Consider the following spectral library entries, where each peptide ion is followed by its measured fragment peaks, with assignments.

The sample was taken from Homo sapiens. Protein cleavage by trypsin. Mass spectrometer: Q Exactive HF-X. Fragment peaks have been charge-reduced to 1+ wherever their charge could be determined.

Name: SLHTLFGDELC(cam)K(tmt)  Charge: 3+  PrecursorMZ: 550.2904
101.071   7
102.055   18 <imm E>
110.072   71 <imm H>
120.081   59 <imm F>
133.043   9 <imm C(cam)>
136.076   8
157.126   3
159.092   8
173.056   3 <int GD>
173.150   4
175.120   4
176.160   4
186.153   4
188.160   5
215.140   3 <int TL>
221.104   9 <int HT-H2O>
223.156   4 <int LH-CO>
230.171   100 <intact tag>
239.115   10 <int HT>
248.181   5
251.151   4 <int LH>
301.208   4
313.245   7
315.260   11
320.173   10 <b3-H2O>
330.271   4
338.183   16 <b3>
343.255   20
376.277   90 <y1>
386.261   6
421.220   13 <b4-H2O>
439.231   17 <b4>
448.277   4
463.309   8
486.267   5
487.308   4
489.361   37
515.304   4
519.282   4 <y2-NH3>
524.320   4 <a5>
529.335   6
534.305   12 <b5-H2O>
536.308   86 <y2>
552.315   6 <b5>
602.446   15
604.367   5
619.403   5
644.362   27
649.393   8 <y3>
699.383   3 <b6>
727.400   4
739.504   5
745.411   6
943.442   4
945.449   4
1100.568   15
1102.757   4
1173.831   7
1201.827   6
1300.896   4
1303.782   5
1331.776   10
1432.823   13
1460.820   14
Probability correct: 99%

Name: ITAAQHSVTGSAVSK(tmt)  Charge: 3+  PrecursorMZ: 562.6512
101.071   11 <imm Q>
102.055   3
110.072   48 <imm H>
116.071   3
142.123   6
143.118   7
145.061   3
155.082   4
159.077   3
173.093   5
173.150   5
175.119   8
186.153   4
187.145   15 <a2>
197.129   4 <b2-H2O>
198.088   3
212.104   3
215.112   6
215.121   6
215.140   8 <b2>
225.099   4
228.098   3
230.171   60 <intact tag>
249.099   3
266.126   3
268.167   3 <b3-H2O>
313.245   5
329.170   4
358.229   3
376.277   39 <y1>
380.264   4
395.266   8
403.780   4
415.287   3
445.298   6 <y2-H2O>
463.227   5
463.309   100 <y2>
472.288   4
488.815   4
489.361   10
495.232   4
495.289   6
517.327   3
560.281   17
632.348   7
633.414   6 <y4>
664.861   3
677.340   4
709.363   3 <b7>
736.889   7
777.469   6 <y6>
878.518   3 <y7>
917.585   19
1004.615   11
1061.638   17
1064.619   3 <y9>
1078.665   13
1161.702   12
1189.697   21
1199.672   8
1243.654   3
1385.736   8
1628.820   6
1688.128   4
Probability correct: 99%